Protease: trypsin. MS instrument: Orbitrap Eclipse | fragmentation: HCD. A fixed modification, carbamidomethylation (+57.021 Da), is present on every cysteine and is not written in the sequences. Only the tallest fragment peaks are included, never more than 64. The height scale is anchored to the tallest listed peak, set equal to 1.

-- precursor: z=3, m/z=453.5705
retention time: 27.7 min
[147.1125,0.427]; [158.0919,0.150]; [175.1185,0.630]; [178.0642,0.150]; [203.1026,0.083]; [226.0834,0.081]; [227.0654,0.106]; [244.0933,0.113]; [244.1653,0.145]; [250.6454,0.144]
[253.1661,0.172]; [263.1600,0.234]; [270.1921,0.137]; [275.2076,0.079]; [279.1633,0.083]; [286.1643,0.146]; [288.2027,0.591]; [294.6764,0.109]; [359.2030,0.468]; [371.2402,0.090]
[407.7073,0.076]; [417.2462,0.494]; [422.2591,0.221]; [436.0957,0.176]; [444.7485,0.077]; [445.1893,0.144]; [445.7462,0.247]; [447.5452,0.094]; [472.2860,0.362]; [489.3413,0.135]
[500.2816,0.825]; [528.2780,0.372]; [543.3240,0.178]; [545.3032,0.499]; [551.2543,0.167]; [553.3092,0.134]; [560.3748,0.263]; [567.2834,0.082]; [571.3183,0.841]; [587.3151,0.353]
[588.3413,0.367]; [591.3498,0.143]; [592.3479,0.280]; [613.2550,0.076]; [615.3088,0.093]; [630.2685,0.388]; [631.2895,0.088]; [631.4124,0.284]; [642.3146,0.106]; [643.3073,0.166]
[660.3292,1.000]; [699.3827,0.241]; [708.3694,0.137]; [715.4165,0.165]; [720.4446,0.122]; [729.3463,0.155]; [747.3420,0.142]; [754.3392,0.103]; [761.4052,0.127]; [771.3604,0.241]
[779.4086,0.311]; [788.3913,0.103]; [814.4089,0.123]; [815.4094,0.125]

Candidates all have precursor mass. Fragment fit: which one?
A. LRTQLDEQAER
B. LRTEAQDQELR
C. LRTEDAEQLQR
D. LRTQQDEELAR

B, i.e. LRTEAQDQELR. Matched ions (b and y): 4 for A, 15 for B, 6 for C and 3 for D.

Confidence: 99%
Peak labels: 175.1185 = y1, 288.2027 = y2, 417.2462 = y3, 545.3032 = y4, 660.3292 = y5, 788.3913 = y6, 270.1921 = b2, 371.2402 = b3, 500.2816 = b4, 250.6454 = b4²⁺, 571.3183 = b5, 286.1643 = b5²⁺, 699.3827 = b6, 814.4089 = b7, 407.7073 = b7²⁺, 158.0919 = y1-NH3, 528.2780 = y4-NH3, 642.3146 = y5-H2O, 643.3073 = y5-NH3, 771.3604 = y6-NH3, 253.1661 = b2-NH3, 553.3092 = b5-H2O, 472.2860 = a4, 543.3240 = a5, 244.0933 = int QD, 815.4094 = b7+i
Another precursor seems to contribute: KSPDSDVAATLKK/3 at m/z 453.92, with 147.1125 = y1, 275.2076 = y2, 489.3413 = y4, 560.3748 = y5, 630.2685 = b6, 631.4124 = y6, 729.3463 = b7